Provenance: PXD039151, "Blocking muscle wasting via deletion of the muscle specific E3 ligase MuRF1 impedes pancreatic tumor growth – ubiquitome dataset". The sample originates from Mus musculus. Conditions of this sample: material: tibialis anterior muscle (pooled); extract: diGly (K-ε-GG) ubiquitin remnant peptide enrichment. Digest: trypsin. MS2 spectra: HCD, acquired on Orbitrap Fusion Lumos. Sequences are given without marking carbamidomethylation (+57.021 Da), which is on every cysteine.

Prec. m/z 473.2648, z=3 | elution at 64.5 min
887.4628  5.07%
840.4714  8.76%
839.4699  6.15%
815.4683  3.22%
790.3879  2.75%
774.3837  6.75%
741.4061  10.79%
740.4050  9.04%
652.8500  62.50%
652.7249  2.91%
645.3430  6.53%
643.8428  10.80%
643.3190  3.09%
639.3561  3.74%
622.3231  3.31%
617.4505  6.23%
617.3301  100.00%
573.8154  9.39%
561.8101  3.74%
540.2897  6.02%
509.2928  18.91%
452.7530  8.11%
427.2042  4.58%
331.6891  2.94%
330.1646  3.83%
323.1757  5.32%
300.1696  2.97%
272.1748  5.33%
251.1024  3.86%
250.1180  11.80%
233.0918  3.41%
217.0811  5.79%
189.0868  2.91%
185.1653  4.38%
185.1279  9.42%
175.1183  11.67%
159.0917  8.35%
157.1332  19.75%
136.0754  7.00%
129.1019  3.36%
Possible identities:
#1 LASELLEW(+31.99)IRR [high, 85%]
#2 another sequence or form [very low, 15%]
Modified residues: dioxidation on W8
Molecular formula: C63H104N18O19
Theoretical neutral mass: 1416.7725 Da
Bond coverage: 7 of 10
Order not fixed by the main ion series: L6-E7, W8-R10
Peak labels:
y9++ 617.3301
y10++ 652.8500
a2 157.1332
y7++ 509.2928
y1 175.1183
y10-H2O++ 643.8428
b2 185.1279
y8++ 573.8154
immonium W 159.0917
y6++ 452.7530
y5-NH3 774.3837
y4-NH3 645.3430
int(SE) 217.0811
y4-NH3++ 323.1757
y6-NH3 887.4628
int(SEL) 330.1646
y4++ 331.6891
int(SE-CO) 189.0868